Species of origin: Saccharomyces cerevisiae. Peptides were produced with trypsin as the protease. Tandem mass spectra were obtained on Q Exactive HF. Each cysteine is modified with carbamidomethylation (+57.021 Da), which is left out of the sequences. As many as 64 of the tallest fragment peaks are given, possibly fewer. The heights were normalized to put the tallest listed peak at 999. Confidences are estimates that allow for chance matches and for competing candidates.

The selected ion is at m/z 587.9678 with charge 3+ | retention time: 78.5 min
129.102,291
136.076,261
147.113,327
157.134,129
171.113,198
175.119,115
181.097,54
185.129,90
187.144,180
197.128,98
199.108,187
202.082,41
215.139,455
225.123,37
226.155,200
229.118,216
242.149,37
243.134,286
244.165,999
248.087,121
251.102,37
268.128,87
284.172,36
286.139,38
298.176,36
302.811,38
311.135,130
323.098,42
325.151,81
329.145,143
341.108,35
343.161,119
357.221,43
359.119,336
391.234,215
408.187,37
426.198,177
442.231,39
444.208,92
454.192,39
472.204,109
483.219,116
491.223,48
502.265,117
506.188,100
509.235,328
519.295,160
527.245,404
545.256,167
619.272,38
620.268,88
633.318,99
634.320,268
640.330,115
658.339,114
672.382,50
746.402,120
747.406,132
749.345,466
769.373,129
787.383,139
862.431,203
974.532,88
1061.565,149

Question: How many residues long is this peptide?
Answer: Its length is 16 residues.

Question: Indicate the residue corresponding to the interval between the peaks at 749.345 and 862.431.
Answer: Spacing 113.086 -> leucine or isoleucine (L/I), residue mass 113.084.

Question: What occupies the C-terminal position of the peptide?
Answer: Lysine, K.

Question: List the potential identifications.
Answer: PTSGTTIELIDDQFPK (99%)

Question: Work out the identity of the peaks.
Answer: y1 = 147.113, y2 = 244.165, y3 = 391.234, y4 = 519.295, y5 = 634.320, y6 = 749.345, y7 = 862.431, b2 = 199.108, b3 = 286.139, b4 = 343.161, b5 = 444.208, b6 = 545.256, b7 = 658.339, b8 = 787.383, y1-H2O = 129.102, y2-H2O = 226.155, y4-NH3 = 502.265, b2-H2O = 181.097, b3-H2O = 268.128, b4-H2O = 325.151, b5-H2O = 426.198, b6-H2O = 527.245, b7-H2O = 640.330, b8-H2O = 769.373, a2 = 171.113, int(TI-CO) = 187.144, int(TI-H2O) = 197.128, int(TI) = 215.139, int(IE-H2O) = 225.123, int(ID) = 229.118, int(IE) = 243.134, int(DDQ) = 359.119, int(IDDQ) = 472.204, int(DDQF) = 506.188

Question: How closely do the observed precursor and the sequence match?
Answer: The error is -0.9 ppm, given a calculated m/z of 587.9684.